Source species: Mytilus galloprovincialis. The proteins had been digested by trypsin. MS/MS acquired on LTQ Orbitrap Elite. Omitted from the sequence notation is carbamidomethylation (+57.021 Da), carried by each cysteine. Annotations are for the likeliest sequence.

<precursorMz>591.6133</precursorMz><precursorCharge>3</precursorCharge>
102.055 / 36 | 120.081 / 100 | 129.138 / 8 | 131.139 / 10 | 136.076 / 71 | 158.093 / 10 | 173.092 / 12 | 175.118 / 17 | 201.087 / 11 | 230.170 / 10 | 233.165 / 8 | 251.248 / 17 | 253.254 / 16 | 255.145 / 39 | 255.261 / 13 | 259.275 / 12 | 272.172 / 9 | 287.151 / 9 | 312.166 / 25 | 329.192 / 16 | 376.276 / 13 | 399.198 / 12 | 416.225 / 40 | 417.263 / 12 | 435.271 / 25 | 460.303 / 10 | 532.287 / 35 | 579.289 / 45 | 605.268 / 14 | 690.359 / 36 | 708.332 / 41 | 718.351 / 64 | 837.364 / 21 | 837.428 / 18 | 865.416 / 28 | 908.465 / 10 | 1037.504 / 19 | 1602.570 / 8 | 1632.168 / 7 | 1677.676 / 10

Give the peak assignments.
175.118	y1
272.172	y2
329.192	y3
416.225	y4
579.289	y5
708.332	y6
837.364	y7
417.263	b3
532.287	b4
718.351	b6
865.416	b7
158.093	y1-NH3
255.145	y2-NH3
312.166	y3-NH3
399.198	y4-NH3
233.165	a2
690.359	a6
837.428	a7
173.092	int(AE-CO)
201.087	int(AE)
102.055	E immonium
120.081	F immonium
136.076	Y immonium

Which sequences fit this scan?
{"IFRN(+0.98)GEFAEEYSGPR": 0.98}

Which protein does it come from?
Protein disulfide-isomerase (MGAL_10B041861, A0A8B6G1S8), residues 97 to 111.

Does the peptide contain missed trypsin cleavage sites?
Yes, 1: after R3.

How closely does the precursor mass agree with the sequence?
A theoretical m/z of 591.6128 puts the error at +0.8 ppm.